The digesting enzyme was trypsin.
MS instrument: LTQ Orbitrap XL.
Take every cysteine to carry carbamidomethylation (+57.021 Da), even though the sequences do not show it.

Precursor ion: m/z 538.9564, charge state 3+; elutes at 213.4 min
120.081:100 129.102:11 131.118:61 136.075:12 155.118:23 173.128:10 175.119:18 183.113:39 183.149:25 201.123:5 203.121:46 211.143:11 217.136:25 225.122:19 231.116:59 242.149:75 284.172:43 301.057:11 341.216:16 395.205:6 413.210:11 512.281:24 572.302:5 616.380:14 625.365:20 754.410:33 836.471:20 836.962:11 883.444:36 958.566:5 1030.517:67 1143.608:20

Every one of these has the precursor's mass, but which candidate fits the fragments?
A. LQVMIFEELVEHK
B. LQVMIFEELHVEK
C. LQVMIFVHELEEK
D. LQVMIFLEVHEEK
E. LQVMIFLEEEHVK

Choose A, LQVMIFEELVEHK.

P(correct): 99%
Labelled peaks: 284.17 (y2); 413.21 (y3); 512.28 (y4); 625.37 (y5); 754.41 (y6); 883.44 (y7); 1030.52 (y8); 1143.61 (y9); 572.30 (y9^2); 242.15 (b2); 341.22 (b3); 129.10 (y1-H2O); 395.21 (y3-H2O); 225.12 (b2-NH3); 203.12 (internal VM-CO); 231.12 (internal VM); 120.08 (Imm-F)